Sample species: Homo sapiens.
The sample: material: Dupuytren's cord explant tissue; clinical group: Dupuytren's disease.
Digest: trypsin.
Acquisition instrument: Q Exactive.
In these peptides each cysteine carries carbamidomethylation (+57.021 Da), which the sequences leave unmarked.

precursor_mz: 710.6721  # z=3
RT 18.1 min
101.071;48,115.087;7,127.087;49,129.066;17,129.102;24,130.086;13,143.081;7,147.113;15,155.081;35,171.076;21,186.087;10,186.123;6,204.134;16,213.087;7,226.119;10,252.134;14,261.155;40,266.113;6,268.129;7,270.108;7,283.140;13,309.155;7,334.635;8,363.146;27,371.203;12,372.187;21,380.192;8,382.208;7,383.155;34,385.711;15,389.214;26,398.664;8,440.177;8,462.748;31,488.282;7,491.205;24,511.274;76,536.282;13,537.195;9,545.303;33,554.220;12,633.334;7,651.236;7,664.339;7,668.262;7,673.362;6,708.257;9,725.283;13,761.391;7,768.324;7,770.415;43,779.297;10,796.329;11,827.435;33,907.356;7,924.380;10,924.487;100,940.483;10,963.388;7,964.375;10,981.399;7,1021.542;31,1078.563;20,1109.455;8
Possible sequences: {"GAPGP[Oxidation]DGNNGAQGPPGPQGVQGGK": 0.55, "GAP[Oxidation]GPDGNNGAQGPPGPQGVQGGK": 0.10}
Neutral mass: 2128.994 Da
Ion assignments, assuming the first: 147.11 y1, 204.13 y2, 261.16 y3, 389.21 y4, 488.28 y5, 545.30 y6, 673.36 y7, 770.42 y8, 385.71 y8^2, 827.44 y9, 924.49 y10, 462.75 y10^2, 1021.54 y11, 511.27 y11^2, 1078.56 y12, 129.07 b2, 226.12 b3, 283.14 b4, 796.33 b9, 924.38 b11, 1109.46 b13, 129.10 y1-18, 130.09 y1-17, 186.12 y2-18, 371.20 y4-18, 372.19 y4-17, 779.30 b9-17, 907.36 b11-17, 101.07 a2, 768.32 a9, 127.09 internal PG-28, 143.08 internal GP[Oxidation]-28, 155.08 internal PG, 171.08 internal GP[Oxidation], 186.09 internal QG, 252.13 internal GPP, 268.13 internal PGP[Oxidation], 309.16 internal GPPG, 380.19 internal QGPP, 382.21 internal PQGV, 383.16 internal PGP[Oxidation]D, 440.18 internal PGP[Oxidation]DG, 536.28 internal PGPQGV, 554.22 internal PGP[Oxidation]DGN